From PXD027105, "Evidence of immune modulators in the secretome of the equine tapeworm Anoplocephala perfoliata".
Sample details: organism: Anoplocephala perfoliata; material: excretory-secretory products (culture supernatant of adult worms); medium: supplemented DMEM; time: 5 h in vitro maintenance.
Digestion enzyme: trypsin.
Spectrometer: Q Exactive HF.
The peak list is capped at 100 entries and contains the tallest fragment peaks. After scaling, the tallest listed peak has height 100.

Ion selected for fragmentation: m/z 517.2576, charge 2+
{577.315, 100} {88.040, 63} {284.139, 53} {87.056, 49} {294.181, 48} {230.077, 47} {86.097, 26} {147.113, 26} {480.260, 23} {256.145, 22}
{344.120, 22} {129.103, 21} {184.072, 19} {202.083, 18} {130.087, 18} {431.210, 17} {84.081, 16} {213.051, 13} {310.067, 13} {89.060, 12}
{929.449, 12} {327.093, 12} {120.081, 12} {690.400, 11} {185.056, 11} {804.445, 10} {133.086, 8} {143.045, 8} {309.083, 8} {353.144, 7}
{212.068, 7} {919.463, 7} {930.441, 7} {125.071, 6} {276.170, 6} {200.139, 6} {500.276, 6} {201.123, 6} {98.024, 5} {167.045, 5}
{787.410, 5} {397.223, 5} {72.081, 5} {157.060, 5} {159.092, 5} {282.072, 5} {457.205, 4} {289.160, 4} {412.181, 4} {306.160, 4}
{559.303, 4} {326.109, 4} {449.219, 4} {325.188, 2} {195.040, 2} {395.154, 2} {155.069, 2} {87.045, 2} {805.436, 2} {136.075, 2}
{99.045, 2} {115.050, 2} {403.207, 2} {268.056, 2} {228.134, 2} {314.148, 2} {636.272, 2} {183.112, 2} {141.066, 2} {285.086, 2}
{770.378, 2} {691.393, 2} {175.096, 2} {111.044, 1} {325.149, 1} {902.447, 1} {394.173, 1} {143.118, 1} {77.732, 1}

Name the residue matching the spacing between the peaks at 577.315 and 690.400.
Peak-to-peak difference 113.085; matches leucine or isoleucine (L/I), residue mass 113.084.

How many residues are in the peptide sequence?
Its length is 8 residues.

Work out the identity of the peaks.
y1+ +K = 147.113; y2+ +F = 294.181; y3+ +W = 480.260; y4+ +P = 577.315; y4++ = 289.160; y5+ +L = 690.400; y6+ +N = 804.445; y7+ +D = 919.463; b2+ +ND = 230.077; b3+ +N = 344.120; b4+ +L = 457.205; y1-H2O+ = 129.103; y1-NH3+ = 130.087; y2-H2O+ = 276.170; y4-H2O+ = 559.303; y6-NH3+ = 787.410; y7-NH3+ = 902.447; b2-H2O+ = 212.068; b2-NH3+ = 213.051; b3-H2O+ = 326.109; b3-NH3+ = 327.093; a1+ = 87.056; a2+ = 202.083; int. NL-CO = 200.139; int. NL = 228.134; int. PW-CO = 256.145; int. PW = 284.139; int. NLP = 325.188; int. LPW = 397.223; int. PWF = 431.210; immonium K-NH3 = 84.081; immonium L/I = 86.097; immonium D = 88.040; immonium F = 120.081; immonium W = 159.092

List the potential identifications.
NDNLPWFK
Certainty: confident